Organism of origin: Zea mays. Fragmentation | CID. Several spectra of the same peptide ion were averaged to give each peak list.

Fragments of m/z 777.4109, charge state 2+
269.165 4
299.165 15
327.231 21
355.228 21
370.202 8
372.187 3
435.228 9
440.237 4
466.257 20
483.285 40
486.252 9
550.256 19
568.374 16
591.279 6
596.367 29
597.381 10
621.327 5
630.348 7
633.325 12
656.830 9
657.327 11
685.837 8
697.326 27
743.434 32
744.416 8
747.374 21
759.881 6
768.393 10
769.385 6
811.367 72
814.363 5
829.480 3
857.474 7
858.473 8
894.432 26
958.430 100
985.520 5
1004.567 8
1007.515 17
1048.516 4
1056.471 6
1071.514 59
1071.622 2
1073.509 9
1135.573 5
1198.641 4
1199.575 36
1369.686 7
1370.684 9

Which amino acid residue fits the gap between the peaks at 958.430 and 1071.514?
Observed 113.084, residue mass 113.084, matched to leucine or isoleucine (L/I).

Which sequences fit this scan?
ALGLQLFNFDM(ox)IR (near certain)

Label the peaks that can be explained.
299.165 [GLQ internal]; 327.231 [a(4)]; 355.228 [b(4)]; 435.228 [y(3)]; 466.257 [b(5)-17]; 483.285 [b(5)]; 550.256 [y(4)]; 568.374 [a(6)]; 591.279 [y(9)-18^2]; 596.367 [b(6)]; 633.325 [y(5)-64]; 656.830 [y(10)^2]; 657.327 [y(10)^2+i]; 697.326 [y(5)]; 743.434 [b(7)]; 747.374 [y(6)-64]; 768.393 [precursor-18^2]; 811.367 [y(6)]; 829.480 [a(8)]; 857.474 [b(8)]; 894.432 [y(7)-64]; 958.430 [y(7)]; 1007.515 [y(8)-64]; 1071.514 [y(8)]; 1135.573 [y(9)-64]; 1199.575 [y(9)]

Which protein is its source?
Inositol-tetrakisphosphate 1-kinase 1 (ITPK1, Q84Y01), residues 273 to 285.

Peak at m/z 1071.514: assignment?
The m/z 1071.514 peak is y(8), meaning the last 8 residues (LFNFDMIR), charge 1+.

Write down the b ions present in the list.
b4, b5, b6, b7 and b8.

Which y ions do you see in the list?
y3, y4, y5, y6, y7, y8, y9 and y10.